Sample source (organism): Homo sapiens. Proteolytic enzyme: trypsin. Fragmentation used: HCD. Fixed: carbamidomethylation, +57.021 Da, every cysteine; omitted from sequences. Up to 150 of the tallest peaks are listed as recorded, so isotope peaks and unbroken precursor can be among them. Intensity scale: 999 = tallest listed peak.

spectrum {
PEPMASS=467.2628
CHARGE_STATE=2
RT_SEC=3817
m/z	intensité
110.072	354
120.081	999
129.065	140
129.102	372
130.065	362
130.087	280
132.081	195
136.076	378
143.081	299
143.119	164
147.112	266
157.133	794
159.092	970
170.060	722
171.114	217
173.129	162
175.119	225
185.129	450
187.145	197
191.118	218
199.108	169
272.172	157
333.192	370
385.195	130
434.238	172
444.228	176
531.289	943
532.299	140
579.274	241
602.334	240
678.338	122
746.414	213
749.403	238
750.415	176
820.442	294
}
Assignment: IAFAPTWK
Est. probability: 99%
Other contenders: nothing close
Modified residues: none; Calculated mass: 932.5120 Da; Mass error: -1.0 ppm; Cleavages seen: 7 of 7; Protein: Sulfhydryl oxidase 1 (QSOX1, O00391); Cleavage: one end was not made by the enzyme; Order not fixed by the main ion series: none
Labelled peaks:
m/z 120.08: imm. F
m/z 129.10: y1-H2O
m/z 130.09: y1-NH3
m/z 147.11: y1
m/z 157.13: a2
m/z 159.09: imm. W
m/z 171.11: internal PT-CO
m/z 185.13: b2
m/z 199.11: internal PT
m/z 333.19: y2
m/z 434.24: y3
m/z 531.29: y4
m/z 602.33: y5
m/z 749.40: y6
m/z 820.44: y7